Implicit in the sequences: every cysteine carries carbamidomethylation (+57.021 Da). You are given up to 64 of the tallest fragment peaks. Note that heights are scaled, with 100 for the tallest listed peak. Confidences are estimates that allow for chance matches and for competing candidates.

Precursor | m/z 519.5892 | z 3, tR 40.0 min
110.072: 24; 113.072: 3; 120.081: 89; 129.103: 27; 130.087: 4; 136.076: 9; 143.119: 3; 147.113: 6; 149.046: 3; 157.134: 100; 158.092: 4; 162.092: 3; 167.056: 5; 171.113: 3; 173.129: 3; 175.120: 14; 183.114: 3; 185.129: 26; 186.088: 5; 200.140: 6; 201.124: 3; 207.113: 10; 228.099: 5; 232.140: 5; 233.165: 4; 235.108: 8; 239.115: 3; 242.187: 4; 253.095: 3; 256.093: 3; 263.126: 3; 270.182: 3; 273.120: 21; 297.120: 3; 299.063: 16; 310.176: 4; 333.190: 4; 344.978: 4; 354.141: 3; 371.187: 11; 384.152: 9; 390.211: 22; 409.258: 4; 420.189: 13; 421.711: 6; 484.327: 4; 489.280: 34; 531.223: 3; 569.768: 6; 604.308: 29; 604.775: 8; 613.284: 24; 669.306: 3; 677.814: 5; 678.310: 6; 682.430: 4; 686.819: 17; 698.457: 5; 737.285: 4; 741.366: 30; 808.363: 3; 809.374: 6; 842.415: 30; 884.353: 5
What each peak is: 175.120 y1, 232.140 y2, 333.190 y3, 390.211 y4, 489.280 y5, 604.308 y6, 741.366 y7, 371.187 y7(2+), 842.415 y8, 421.711 y8(2+), 569.768 y11(2+), 613.284 y12(2+), 686.819 y13(2+), 185.129 b2, 158.092 y1-17, 604.775 y12-17(2+), 677.814 y13-18(2+), 678.310 y13-17(2+), 157.134 a2, 207.113 internal FS-28, 235.108 internal FS, 239.115 internal TH, 253.095 internal HD, 256.093 internal SD[Dehydrated]A, 297.120 internal D[Dehydrated]AQ, 354.141 internal THD, 384.152 internal SD[Dehydrated]AQ, 110.072 immonium H, 120.081 immonium F
Interpretation: ALFSD[Dehydrated]AQTHDVGTGR - 0.85; else something unlisted - 0.15
Modified residues: dehydration on D5
Theoretical neutral mass: 1555.7379 Da
Error: +5.0 ppm
Intensity explained: 73%
Bonds covered: 11 of 14
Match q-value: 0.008
Precursor neutral mass: 1555.746 Da
Stretches of unproven order: A1-L2, D5-Q7

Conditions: Species listed for the study: Candidatus Kuenenia stuttgartensis and Candidatus Brocadia sapporoensis. Conditions of this sample: material: enrichment culture biomass. The digesting enzyme was trypsin. Spectra were acquired by HCD fragmentation; the instrument was Q Exactive.